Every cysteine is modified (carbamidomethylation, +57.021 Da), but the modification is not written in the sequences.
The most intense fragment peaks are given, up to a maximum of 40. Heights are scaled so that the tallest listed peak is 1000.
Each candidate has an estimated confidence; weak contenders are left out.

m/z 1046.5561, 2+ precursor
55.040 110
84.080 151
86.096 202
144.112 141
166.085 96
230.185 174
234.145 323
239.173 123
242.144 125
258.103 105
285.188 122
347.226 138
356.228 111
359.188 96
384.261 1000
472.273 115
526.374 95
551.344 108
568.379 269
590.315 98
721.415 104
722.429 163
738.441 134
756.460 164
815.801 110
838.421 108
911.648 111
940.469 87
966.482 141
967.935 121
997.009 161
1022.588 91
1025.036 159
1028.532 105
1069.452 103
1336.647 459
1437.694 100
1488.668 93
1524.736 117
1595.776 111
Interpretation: no confident match
Neutral mass: 2091.098 Da

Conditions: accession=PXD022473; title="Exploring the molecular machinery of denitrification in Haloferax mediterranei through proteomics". Sample: Haloferax mediterranei ATCC 33500. Recorded for this sample: strain: R-4 (ATCC 33500); material: membrane fraction (detergent micelles); genotype: wild type; treatment: anaerobic with 50 mM nitrate (denitrifying); time: 6 days anaerobic incubation; medium: 20% salt water with 0.5% yeast extract; extract: Triton X-100 solubilised membrane proteins; method: reversed-phase peptide LC, positive ESI QTOF, Auto MS/MS. The digest was prepared with trypsin. Peptides were fragmented with CID.